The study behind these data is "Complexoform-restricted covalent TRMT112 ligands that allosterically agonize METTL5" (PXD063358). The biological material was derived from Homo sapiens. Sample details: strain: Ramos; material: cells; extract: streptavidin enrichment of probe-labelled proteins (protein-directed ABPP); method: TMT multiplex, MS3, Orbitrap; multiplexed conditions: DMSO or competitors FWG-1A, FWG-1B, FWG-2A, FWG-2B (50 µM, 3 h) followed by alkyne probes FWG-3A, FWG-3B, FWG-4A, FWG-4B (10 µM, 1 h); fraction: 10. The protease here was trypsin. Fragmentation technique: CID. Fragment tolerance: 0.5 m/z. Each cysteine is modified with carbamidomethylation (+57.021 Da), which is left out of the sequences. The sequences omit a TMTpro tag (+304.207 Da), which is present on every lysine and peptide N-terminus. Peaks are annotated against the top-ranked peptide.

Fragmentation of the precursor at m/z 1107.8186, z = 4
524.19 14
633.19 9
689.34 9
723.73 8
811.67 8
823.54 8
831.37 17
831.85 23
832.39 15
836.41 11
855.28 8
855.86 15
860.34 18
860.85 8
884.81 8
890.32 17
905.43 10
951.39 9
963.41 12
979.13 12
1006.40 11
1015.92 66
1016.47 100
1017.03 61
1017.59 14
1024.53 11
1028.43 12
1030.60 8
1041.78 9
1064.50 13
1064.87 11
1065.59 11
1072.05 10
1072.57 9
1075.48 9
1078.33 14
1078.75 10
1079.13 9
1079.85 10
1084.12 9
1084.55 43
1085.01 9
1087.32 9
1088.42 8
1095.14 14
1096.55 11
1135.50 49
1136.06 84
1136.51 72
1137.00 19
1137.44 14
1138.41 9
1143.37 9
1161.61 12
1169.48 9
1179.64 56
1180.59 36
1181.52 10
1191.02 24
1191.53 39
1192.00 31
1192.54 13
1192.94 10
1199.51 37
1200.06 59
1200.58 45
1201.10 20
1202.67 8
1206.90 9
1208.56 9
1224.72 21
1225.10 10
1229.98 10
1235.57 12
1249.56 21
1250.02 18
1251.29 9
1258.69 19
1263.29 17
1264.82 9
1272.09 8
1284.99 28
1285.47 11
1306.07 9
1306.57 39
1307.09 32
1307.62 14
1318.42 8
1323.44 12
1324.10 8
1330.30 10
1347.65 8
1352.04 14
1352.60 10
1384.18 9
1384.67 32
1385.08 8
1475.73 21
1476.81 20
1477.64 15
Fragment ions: 524.19 (y4), 1087.32 (y20 2+), 1136.06 (y21 2+ +P), 1200.06 (y22 2+ +Q), 1306.57 (y24 2+ +NV), 1384.67 (y26 2+ +GV), 689.34 (b4), 836.41 (b5 +F), 951.39 (b6 +D), 1064.50 (b7 +L), 1179.64 (b8 +D), 1347.65 (b10 +PA), 1475.73 (b11 +Q), 1161.61 (b8-H2O), 1258.69 (b9-H2O), 1180.59 (b8 iso1), 1476.81 (b11 iso1)
Leading candidate: ALEAFDLDPAQWGVNVQPYSGSPANLAVYTALLQPHDR, 90%
Modifications: only the fixed ones | Chemical formula: C195[13C]7H304N50[15N]2O60 | Theoretical neutral mass: 4427.2511 Da | Error: -1.3 ppm | Intensity explained: 24% | Bond coverage: 13 of 37 | Residues the ladder does not order: A1-A4, P9-A10, G13-V14, N15-V16, Y19-Q34, P35-R38